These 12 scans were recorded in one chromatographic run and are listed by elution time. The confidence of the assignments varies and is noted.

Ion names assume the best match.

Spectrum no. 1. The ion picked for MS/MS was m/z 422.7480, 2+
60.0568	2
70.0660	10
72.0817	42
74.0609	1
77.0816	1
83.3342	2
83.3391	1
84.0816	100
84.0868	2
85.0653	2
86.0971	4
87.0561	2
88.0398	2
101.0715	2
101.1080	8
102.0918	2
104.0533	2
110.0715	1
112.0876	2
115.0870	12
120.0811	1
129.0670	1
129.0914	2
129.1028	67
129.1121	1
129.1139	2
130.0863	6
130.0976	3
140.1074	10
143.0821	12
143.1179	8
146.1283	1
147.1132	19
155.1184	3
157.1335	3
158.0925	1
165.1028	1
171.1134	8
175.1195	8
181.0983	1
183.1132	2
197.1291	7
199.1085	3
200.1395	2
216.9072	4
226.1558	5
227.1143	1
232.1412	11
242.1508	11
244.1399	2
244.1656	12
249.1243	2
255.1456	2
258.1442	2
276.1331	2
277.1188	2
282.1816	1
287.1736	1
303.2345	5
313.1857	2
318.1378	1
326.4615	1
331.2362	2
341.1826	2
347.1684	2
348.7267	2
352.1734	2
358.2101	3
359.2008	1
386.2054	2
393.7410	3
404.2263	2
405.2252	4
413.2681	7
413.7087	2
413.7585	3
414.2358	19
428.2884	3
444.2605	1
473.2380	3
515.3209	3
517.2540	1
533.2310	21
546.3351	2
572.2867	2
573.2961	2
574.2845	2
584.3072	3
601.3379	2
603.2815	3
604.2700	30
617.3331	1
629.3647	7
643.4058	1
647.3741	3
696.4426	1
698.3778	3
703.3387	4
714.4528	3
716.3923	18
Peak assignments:
y1: 147.1132
y2: 244.1656
y3: 358.2101
y5: 629.3647
y6: 716.3923
b5: 601.3379
b6: 698.3778
y1-H2O: 129.1028
y1-NH3: 130.0863
y2-H2O: 226.1558
y3-NH3: 341.1826
b2-NH3: 199.1085
b5-NH3: 584.3072
a1: 101.1080
parent-NH3++: 414.2358
imm. P: 70.0660
imm. K-NH3: 84.0816
imm. N: 87.0561
Sequences that fit: {"KSSK(prop)NPK": "90%"}
Monoisotopic mass: 843.4814 Da
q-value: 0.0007
Precursor neutral mass: 843.481 Da

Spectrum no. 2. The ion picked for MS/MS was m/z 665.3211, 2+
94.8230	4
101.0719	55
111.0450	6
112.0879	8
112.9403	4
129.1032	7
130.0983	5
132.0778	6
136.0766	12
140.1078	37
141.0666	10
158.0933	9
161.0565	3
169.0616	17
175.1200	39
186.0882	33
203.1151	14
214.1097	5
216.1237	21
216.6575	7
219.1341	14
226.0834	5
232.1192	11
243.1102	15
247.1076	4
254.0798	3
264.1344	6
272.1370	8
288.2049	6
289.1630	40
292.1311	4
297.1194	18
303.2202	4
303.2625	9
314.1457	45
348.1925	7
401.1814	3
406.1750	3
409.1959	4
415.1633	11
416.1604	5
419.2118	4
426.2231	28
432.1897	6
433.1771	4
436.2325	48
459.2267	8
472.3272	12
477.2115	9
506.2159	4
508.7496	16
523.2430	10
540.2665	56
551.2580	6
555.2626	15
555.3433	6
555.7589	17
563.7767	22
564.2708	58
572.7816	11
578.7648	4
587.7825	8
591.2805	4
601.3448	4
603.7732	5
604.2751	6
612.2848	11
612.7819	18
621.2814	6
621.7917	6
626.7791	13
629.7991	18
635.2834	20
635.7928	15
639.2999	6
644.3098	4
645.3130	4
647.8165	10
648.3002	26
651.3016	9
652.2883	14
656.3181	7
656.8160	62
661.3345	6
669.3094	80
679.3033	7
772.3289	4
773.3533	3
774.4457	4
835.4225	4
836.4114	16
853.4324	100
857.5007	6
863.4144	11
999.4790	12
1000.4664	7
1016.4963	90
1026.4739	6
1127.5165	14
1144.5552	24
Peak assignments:
y1: 175.1200
y2: 289.1630
y3: 426.2231
y4: 540.2665
y5: 669.3094
y6: 853.4324
y7: 1016.4963
y7++: 508.7496
y8: 1144.5552
y8++: 572.7816
y9++: 629.7991
b2: 186.0882
b3: 314.1457
b4: 477.2115
b5: 661.3345
y2-NH3: 272.1370
y3-NH3: 409.1959
y4-NH3: 523.2430
y5-H2O: 651.3016
y5-NH3: 652.2883
y6-H2O: 835.4225
y6-NH3: 836.4114
y8-H2O++: 563.7767
y8-NH3++: 564.2708
b2-NH3: 169.0616
b3-NH3: 297.1194
b5-NH3: 644.3098
b6-NH3: 773.3533
a2: 158.0933
parent-H2O++: 656.3181
int. NQ: 243.1102
int. QY-CO: 264.1344
int. QY: 292.1311
int. YK(prop): 348.1925
int. NQY: 406.1750
int. YK(prop)EN: 591.2805
imm. Q: 101.0719
imm. R-NH3: 112.0879
imm. Y: 136.0766
Sequences that fit: {"ANQYK(prop)ENHNR": "90%"}
Monoisotopic mass: 1328.6222 Da
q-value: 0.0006
Precursor neutral mass: 1328.628 Da

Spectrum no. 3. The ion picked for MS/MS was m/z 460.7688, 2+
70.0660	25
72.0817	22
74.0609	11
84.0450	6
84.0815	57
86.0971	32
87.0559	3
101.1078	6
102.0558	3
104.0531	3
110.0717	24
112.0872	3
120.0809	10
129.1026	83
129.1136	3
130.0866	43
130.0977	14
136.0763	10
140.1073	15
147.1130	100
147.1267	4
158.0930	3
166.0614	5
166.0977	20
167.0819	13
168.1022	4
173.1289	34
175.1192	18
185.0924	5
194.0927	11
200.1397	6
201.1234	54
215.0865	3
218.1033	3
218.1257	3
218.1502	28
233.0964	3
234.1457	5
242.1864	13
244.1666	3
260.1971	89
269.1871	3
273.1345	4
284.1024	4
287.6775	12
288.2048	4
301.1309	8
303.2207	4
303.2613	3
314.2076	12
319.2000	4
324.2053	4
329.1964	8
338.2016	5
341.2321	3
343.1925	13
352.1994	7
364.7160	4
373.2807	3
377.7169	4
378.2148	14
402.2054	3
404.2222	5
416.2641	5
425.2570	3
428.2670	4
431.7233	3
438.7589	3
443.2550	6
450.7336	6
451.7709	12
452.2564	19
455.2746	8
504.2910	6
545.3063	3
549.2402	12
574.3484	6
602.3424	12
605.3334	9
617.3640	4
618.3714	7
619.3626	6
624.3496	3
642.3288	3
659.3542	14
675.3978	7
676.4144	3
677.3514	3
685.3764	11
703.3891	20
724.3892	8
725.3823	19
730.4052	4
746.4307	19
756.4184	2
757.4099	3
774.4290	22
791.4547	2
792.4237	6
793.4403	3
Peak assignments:
y1: 147.1130
y2: 218.1502
y3: 319.2000
b2: 341.2321
b3: 455.2746
b4: 602.3424
b5: 703.3891
b5++: 352.1994
b6: 774.4290
y1-H2O: 129.1026
y1-NH3: 130.0866
y2-H2O: 200.1397
y2-NH3: 201.1234
b2-NH3: 324.2053
b5-H2O: 685.3764
b5-H2O++: 343.1925
b6-H2O: 756.4184
b6-NH3: 757.4099
a4: 574.3484
a5: 675.3978
a6: 746.4307
parent-H2O++: 451.7709
parent-NH3++: 452.2564
imm. T: 74.0609
imm. K-NH3: 84.0815
imm. N: 87.0559
imm. K: 101.1078
imm. R-NH3: 112.0872
imm. F: 120.0809
imm. R: 129.1136
Sequences that fit: {"K(prop)RNFTAK": "90%"}
Monoisotopic mass: 919.5240 Da
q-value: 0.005
Precursor neutral mass: 919.523 Da

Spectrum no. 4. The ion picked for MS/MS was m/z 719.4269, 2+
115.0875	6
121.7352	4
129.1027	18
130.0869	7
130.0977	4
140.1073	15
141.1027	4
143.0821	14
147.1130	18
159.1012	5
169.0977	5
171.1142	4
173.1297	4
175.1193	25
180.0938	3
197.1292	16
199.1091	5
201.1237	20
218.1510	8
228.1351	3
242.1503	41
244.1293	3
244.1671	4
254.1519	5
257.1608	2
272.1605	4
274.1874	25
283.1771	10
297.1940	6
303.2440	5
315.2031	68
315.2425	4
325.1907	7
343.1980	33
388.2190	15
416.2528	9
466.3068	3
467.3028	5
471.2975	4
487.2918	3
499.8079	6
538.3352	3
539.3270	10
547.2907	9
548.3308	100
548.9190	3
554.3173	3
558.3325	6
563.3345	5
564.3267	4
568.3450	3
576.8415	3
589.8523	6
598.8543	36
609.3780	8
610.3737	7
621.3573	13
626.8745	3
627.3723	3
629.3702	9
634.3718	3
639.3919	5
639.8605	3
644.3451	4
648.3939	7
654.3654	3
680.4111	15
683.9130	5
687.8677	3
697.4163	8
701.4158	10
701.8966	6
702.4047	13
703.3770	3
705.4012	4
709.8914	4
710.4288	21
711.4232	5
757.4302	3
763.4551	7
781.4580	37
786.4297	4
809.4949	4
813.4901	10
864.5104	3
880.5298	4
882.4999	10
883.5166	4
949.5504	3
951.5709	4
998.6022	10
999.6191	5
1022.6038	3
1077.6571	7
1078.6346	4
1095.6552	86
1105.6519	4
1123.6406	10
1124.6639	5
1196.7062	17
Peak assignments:
y1: 147.1130
y2: 218.1510
y3: 315.2031
y4: 416.2528
y5: 487.2918
y6: 558.3325
y7: 629.3702
y8: 813.4901
y9++: 471.2975
y10: 998.6022
y10++: 499.8079
y11: 1095.6552
y11++: 548.3308
y12: 1196.7062
y12++: 598.8543
y13++: 648.3939
y14++: 683.9130
b2: 143.0821
b3: 242.1503
b4: 343.1980
b8: 809.4949
b9: 880.5298
b10: 951.5709
b11: 1022.6038
b12: 1123.6406
y1-H2O: 129.1027
y1-NH3: 130.0869
y2-NH3: 201.1237
y3-H2O: 297.1940
y11-H2O: 1077.6571
y11-NH3: 1078.6346
y11-H2O++: 539.3270
y12-H2O++: 589.8523
y13-H2O++: 639.3919
b4-H2O: 325.1907
b12-H2O: 1105.6519
a2: 115.0875
parent-H2O++: 710.4288
int. PA-CO: 141.1027
int. PA: 169.0977
int. AV: 171.1142
int. TP: 199.1091
int. AAT: 244.1293
int. AVT-H2O: 254.1519
int. AVT: 272.1605
int. PGK: 283.1771
int. PGKK(prop): 467.3028
int. PGKK(prop)A: 538.3352
int. PGKK(prop)AA: 609.3780
Sequences that fit: {"AAVTPGKK(prop)AAATPAK": "85%"}
Monoisotopic mass: 1436.8351 Da
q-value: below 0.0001
Precursor neutral mass: 1436.839 Da

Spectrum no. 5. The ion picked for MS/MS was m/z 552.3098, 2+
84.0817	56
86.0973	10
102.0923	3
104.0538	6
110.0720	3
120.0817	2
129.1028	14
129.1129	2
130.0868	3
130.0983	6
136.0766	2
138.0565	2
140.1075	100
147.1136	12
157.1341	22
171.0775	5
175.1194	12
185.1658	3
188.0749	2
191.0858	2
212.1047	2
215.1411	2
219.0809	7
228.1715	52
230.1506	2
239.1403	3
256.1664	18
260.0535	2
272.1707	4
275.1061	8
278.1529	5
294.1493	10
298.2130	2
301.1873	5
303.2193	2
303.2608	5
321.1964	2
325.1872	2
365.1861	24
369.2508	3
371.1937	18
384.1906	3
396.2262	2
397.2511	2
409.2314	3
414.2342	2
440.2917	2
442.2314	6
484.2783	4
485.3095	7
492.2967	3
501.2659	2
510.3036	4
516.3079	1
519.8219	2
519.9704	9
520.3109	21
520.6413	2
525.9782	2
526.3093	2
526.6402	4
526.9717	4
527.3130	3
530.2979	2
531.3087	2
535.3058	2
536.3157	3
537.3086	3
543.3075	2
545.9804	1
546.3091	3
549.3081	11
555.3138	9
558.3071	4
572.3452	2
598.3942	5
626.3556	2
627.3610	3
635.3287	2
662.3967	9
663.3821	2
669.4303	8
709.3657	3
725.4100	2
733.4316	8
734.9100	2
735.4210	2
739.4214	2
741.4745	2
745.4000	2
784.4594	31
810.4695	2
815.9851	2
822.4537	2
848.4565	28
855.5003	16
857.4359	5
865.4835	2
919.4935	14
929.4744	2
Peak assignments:
y1: 147.1136
y2: 294.1493
y3: 365.1861
y4: 549.3081
y5: 662.3967
y6: 733.4316
y7: 848.4565
y8: 919.4935
b2: 256.1664
b3: 371.1937
b4: 442.2314
b5: 555.3138
b7: 810.4695
y1-H2O: 129.1028
y1-NH3: 130.0868
y2-CH4SO: 230.1506
y3-CH4SO: 301.1873
y4-CH4SO: 485.3095
y5-CH4SO: 598.3942
y6-CH4SO: 669.4303
y7-CH4SO: 784.4594
y8-CH4SO: 855.5003
b2-NH3: 239.1403
b5-H2O: 537.3086
a1: 157.1341
a2: 228.1715
a4: 414.2342
parent-CH4SO++: 520.3109
parent-H2O++: 543.3075
int. ALK(prop): 369.2508
int. DALK(prop): 484.2783
imm. K-NH3: 84.0817
imm. L/I: 86.0973
imm. M: 104.0538
Sequences that fit: {"K(prop)ADALK(prop)AM(ox)K": "85%"}
Monoisotopic mass: 1102.6056 Da
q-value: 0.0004
Precursor neutral mass: 1102.605 Da

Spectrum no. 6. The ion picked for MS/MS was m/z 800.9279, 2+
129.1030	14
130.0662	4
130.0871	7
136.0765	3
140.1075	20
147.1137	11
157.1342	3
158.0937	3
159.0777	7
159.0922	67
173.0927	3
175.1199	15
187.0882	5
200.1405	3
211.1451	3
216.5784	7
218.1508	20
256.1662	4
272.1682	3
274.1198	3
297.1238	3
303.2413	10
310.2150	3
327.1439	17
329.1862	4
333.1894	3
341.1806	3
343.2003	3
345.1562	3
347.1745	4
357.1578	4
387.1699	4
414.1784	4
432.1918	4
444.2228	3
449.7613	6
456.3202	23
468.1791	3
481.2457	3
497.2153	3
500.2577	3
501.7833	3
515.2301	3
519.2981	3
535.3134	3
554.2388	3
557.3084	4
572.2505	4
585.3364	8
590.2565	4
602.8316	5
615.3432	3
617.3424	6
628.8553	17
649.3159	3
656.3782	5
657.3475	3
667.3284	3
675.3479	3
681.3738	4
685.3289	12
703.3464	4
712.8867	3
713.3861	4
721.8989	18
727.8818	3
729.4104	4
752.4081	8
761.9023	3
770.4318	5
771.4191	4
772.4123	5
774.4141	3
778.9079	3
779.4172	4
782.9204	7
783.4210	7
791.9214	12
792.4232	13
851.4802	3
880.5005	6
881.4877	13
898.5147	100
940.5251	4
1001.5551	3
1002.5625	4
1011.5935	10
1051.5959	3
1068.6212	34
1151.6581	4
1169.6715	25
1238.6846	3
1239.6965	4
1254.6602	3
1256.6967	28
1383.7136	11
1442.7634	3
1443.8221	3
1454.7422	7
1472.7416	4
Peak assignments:
y1: 147.1137
y2: 218.1508
y5: 617.3424
y7: 898.5147
y7++: 449.7613
y8: 1011.5935
y9: 1068.6212
y10: 1169.6715
y10++: 585.3364
y11: 1256.6967
y11++: 628.8553
y12: 1442.7634
y12++: 721.8989
y13++: 772.4123
b2: 159.0777
b3: 345.1562
b4: 432.1918
b6: 590.2565
b7: 703.3464
b11: 1254.6602
b12: 1383.7136
b13: 1454.7422
b13++: 727.8818
y1-H2O: 129.1030
y1-NH3: 130.0871
y2-H2O: 200.1405
y3-H2O: 329.1862
y7-H2O: 880.5005
y7-NH3: 881.4877
y9-NH3: 1051.5959
y10-H2O: 1151.6581
y11-H2O: 1238.6846
y12-H2O++: 712.8867
y12-NH3++: 713.3861
b3-H2O: 327.1439
b4-H2O: 414.1784
b5-H2O: 515.2301
b6-H2O: 572.2505
b7-H2O: 685.3289
a7: 675.3479
parent-H2O++: 791.9214
parent-NH3++: 792.4232
int. LP: 211.1451
int. WS: 274.1198
int. PK(prop)RNE: 681.3738
int. PK(prop)RNEA: 752.4081
imm. W: 159.0922
y11-H2O isotope: 1239.6965
Sequences that fit: {"GTWSTGLPK(prop)RNEAK": "90%"}
Monoisotopic mass: 1599.8369 Da
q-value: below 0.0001
Precursor neutral mass: 1599.841 Da

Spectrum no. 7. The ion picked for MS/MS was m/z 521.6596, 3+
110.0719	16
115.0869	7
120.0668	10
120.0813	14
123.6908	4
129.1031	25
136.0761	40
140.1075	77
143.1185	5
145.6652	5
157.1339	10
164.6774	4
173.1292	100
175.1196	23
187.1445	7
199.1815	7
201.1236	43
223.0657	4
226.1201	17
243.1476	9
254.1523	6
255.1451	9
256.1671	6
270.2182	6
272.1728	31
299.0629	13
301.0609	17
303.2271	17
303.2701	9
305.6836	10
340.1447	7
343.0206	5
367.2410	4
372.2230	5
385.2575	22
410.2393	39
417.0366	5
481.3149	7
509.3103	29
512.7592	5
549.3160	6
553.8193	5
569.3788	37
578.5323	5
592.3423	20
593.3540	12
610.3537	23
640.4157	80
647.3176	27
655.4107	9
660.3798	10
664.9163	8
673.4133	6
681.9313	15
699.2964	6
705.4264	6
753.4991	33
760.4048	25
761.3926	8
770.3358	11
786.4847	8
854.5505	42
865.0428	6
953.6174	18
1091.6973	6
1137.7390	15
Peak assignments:
y1: 175.1196
y2: 272.1728
y3: 385.2575
y4: 569.3788
y5: 640.4157
y6: 753.4991
y7: 854.5505
y8: 953.6174
y9: 1137.7390
y11++: 681.9313
b2: 201.1236
b5: 610.3537
b5++: 305.6836
y2-NH3: 255.1451
y11-NH3++: 673.4133
b5-H2O: 592.3423
a2: 173.1292
int. PQ: 226.1201
int. AK(prop): 256.1671
int. PQK(prop): 410.2393
int. VPQK(prop): 509.3103
Sequences that fit: {"TVPQK(prop)VTIAK(prop)IPR": "90%"}
Monoisotopic mass: 1561.9556 Da
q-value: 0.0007
Precursor neutral mass: 1561.957 Da

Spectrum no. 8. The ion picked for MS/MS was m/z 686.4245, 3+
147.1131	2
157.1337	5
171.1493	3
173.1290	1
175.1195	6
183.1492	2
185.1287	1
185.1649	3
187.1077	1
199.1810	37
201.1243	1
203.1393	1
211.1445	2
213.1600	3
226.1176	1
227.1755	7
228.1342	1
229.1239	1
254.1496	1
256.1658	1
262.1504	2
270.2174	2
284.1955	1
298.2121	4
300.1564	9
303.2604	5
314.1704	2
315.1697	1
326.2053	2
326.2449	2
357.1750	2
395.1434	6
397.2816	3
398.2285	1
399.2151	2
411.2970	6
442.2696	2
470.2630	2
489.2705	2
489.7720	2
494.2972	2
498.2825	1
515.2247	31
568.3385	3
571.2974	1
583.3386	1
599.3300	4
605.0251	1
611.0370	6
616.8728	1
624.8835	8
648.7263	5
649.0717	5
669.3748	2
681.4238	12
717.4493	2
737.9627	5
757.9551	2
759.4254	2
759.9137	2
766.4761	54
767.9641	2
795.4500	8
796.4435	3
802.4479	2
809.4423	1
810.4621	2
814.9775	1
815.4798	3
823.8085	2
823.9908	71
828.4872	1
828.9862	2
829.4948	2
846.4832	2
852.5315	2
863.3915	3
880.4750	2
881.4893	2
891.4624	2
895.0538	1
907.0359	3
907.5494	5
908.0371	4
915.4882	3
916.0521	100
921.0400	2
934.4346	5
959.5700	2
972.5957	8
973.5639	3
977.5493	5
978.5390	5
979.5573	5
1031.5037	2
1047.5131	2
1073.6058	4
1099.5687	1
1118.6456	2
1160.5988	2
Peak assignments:
y1: 175.1195
y2: 262.1504
y3: 399.2151
y4: 498.2825
y5: 599.3300
y7: 795.4500
y7++: 398.2285
y8: 979.5573
y9++: 568.3385
y10++: 624.8835
y11++: 681.4238
y12++: 737.9627
y13++: 766.4761
y14++: 823.9908
y15++: 916.0521
y15+++: 611.0370
y16++: 972.5957
b2: 227.1755
b3: 411.2970
b5: 583.3386
y9-NH3: 1118.6456
y13-NH3++: 757.9551
y14-H2O++: 814.9775
y14-NH3++: 815.4798
y15-H2O++: 907.0359
y15-NH3++: 907.5494
a2: 199.1810
int. VT-CO: 173.1290
int. VT: 201.1243
int. IK(prop)-CO: 270.2174
int. GLI: 284.1955
int. IK(prop): 298.2121
int. K(prop)D: 300.1564
int. K(prop)DG: 357.1750
int. GLII: 397.2816
int. IK(prop)DG: 470.2630
Sequences that fit: {"LIK(prop)DGLIIRK(prop)PVTVHSR": "90%"}
Monoisotopic mass: 2056.2521 Da
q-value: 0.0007
Precursor neutral mass: 2056.252 Da

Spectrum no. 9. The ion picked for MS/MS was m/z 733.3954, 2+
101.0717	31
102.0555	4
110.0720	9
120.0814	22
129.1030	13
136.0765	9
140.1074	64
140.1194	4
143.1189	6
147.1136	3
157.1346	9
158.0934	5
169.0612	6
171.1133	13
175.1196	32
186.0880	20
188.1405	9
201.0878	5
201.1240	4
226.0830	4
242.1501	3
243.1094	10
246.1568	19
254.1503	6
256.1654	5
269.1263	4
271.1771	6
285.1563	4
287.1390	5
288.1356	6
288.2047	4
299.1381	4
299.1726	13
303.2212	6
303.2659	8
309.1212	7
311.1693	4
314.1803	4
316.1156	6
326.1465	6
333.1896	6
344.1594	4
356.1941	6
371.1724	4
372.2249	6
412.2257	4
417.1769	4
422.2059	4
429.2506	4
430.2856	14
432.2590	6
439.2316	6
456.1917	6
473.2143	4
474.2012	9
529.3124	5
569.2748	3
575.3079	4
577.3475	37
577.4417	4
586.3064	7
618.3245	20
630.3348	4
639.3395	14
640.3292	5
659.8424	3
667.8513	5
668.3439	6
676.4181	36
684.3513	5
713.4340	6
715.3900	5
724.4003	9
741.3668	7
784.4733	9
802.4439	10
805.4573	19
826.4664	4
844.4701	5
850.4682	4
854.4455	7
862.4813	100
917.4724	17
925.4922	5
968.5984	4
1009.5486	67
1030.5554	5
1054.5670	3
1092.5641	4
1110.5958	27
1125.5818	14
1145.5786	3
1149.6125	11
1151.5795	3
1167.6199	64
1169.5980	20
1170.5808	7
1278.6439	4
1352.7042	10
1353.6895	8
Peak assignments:
y1: 175.1196
y2: 246.1568
y4: 577.3475
y5: 676.4181
y6: 805.4573
y7: 862.4813
y8: 1009.5486
y9: 1110.5958
y10: 1167.6199
y12: 1352.7042
b2: 171.1133
b3: 299.1726
b4: 356.1941
y1-NH3: 158.0934
y7-H2O: 844.4701
y10-H2O: 1149.6125
y10-H2O++: 575.3079
y11-NH3: 1278.6439
y11-H2O++: 639.3395
y12-H2O++: 667.8513
y12-NH3++: 668.3439
b5-H2O: 439.2316
b6-H2O: 586.3064
a2: 143.1189
a3: 271.1771
int. GQ: 186.0880
int. GQG: 243.1094
int. K(prop)A: 256.1654
int. GQGT: 344.1594
imm. Q: 101.0717
imm. E: 102.0555
imm. F: 120.0814
Sequences that fit: {"IGQGTFGEVFK(prop)AR": "90%"}
Monoisotopic mass: 1464.7725 Da
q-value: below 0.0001
Precursor neutral mass: 1464.776 Da

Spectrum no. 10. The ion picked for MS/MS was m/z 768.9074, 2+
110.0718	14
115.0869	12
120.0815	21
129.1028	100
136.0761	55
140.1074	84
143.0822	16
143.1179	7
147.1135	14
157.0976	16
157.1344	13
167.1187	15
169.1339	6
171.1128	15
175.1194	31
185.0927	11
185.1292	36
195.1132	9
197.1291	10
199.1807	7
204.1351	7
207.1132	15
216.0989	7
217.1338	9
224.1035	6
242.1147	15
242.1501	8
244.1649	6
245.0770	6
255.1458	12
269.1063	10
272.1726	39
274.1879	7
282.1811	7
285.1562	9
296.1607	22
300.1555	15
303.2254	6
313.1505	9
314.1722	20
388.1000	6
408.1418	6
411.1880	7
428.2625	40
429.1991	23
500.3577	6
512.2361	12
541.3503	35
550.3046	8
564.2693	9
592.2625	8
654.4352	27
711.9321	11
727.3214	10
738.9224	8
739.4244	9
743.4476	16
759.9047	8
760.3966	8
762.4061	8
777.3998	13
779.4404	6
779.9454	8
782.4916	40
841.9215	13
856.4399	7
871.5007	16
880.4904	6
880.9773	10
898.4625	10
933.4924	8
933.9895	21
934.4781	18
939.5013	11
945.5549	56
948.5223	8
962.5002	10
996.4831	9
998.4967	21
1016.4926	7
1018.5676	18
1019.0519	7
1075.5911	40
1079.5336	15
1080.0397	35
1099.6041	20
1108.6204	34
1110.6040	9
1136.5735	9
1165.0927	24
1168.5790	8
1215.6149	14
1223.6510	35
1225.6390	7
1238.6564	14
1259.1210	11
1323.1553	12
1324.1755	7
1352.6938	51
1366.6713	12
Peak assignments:
y1: 175.1194
y2: 272.1726
y4: 428.2625
y5: 541.3503
y6: 654.4352
y7: 782.4916
y8: 945.5549
y9: 1108.6204
y10: 1223.6510
y11: 1352.6938
b1: 185.1292
b2: 314.1722
b3: 429.1991
b4: 592.2625
y2-NH3: 255.1458
b2-H2O: 296.1607
b3-H2O: 411.1880
a1: 157.1344
a4: 564.2693
parent-H2O++: 759.9047
parent-NH3++: 760.3966
int. EDY: 408.1418
imm. Y: 136.0761
Sequences that fit: {"(prop)-KEDYYQILGVPR": "60%", "K(prop)EDYYQILGVPR": "30%"}
Same sequence; the site is what is uncertain.
Precursor neutral mass: 1535.800 Da

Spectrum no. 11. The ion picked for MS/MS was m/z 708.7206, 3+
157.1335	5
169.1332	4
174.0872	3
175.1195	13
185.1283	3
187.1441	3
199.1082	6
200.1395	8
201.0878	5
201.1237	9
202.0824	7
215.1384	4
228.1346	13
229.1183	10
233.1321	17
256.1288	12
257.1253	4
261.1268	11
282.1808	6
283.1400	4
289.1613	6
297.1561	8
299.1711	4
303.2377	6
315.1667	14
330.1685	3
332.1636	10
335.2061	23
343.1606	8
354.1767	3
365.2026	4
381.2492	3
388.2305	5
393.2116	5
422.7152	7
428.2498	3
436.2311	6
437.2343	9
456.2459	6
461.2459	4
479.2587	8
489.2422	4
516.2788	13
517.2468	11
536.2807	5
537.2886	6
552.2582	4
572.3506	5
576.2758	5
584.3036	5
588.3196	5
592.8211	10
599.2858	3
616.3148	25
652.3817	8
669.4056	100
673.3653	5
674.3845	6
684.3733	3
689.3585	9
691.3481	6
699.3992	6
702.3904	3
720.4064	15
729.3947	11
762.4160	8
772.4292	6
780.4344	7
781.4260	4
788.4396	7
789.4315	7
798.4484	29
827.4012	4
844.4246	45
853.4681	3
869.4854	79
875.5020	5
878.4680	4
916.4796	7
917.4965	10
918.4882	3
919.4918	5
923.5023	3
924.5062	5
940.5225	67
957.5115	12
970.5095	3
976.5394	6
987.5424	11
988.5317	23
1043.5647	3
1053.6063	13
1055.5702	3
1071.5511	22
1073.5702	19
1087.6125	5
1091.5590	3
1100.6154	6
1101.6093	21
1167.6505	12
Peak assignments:
y1: 175.1195
y2: 289.1613
y3: 388.2305
y4: 572.3506
y5: 669.4056
y5++: 335.2061
y6: 798.4484
y7: 869.4854
y8: 940.5225
y9: 1053.6063
y10: 1167.6505
b2: 261.1268
b3: 332.1636
b5: 517.2468
b6: 616.3148
b7: 729.3947
b8: 844.4246
b9: 957.5115
b10: 1071.5511
y5-NH3: 652.3817
y6-H2O: 780.4344
y6-NH3: 781.4260
y8-NH3: 923.5023
b6-NH3: 599.2858
b8-NH3: 827.4012
a2: 233.1321
a6: 588.3196
int. IA-CO: 157.1335
int. IA: 185.1283
int. QV-CO: 200.1395
int. AE: 201.0878
int. LD-CO: 201.1237
int. QV: 228.1346
int. LD: 229.1183
int. AGQ: 257.1253
int. PK(prop): 282.1808
int. NLA: 299.1711
int. DIN: 343.1606
int. PK(prop)V: 381.2492
int. QVLD: 456.2459
Sequences that fit: {"M(ox)IAGQVLDINLAAEPK(prop)VNR": "90%"}
Monoisotopic mass: 2123.1409 Da
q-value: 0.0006
Precursor neutral mass: 2123.140 Da

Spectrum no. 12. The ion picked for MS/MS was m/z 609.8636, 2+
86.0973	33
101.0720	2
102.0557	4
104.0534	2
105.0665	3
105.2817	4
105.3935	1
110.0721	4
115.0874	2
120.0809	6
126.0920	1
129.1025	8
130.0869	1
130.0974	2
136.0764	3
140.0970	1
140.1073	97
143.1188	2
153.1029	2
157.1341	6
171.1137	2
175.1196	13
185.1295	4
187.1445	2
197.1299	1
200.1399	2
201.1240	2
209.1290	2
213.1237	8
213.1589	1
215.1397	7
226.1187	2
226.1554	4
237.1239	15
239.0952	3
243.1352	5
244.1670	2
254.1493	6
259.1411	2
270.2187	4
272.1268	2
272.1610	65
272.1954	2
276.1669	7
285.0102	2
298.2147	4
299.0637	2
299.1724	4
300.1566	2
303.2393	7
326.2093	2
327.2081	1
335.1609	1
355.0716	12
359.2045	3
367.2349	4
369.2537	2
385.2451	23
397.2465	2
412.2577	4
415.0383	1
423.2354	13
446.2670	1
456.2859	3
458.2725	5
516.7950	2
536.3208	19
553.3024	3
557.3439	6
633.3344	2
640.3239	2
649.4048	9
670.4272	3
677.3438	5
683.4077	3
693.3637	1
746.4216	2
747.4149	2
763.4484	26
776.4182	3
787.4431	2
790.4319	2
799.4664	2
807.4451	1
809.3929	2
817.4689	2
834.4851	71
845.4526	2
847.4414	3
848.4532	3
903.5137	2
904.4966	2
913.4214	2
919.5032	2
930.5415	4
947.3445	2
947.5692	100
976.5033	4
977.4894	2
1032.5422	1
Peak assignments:
y1: 175.1196
y2: 276.1669
y3: 423.2354
y4: 536.3208
y5: 649.4048
y6: 763.4484
y7: 834.4851
y8: 947.5692
b2: 272.1610
b3: 385.2451
b4: 456.2859
b6: 683.4077
y2-NH3: 259.1411
y6-NH3: 746.4216
y8-NH3: 930.5415
y9-H2O++: 557.3439
b2-H2O: 254.1493
b3-H2O: 367.2349
b5-NH3: 553.3024
a2: 244.1670
int. LA-CO: 157.1341
int. LA: 185.1295
int. K(prop)L-CO: 270.2187
int. K(prop)L: 298.2147
int. LAN: 299.1724
int. LANI: 412.2577
imm. L/I: 86.0973
imm. F: 120.0809
Sequences that fit: {"SK(prop)LANILFTR": "90%"}
Monoisotopic mass: 1217.7132 Da
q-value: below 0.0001
Precursor neutral mass: 1217.713 Da

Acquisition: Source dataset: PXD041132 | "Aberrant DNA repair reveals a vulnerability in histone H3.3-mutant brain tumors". The analysed material came from Homo sapiens. Sample details: strain: U2OS; material: cells (histone gel bands from total extract). Protein cleavage by trypsin. Instrument: Q Exactive HF (fragmentation by HCD).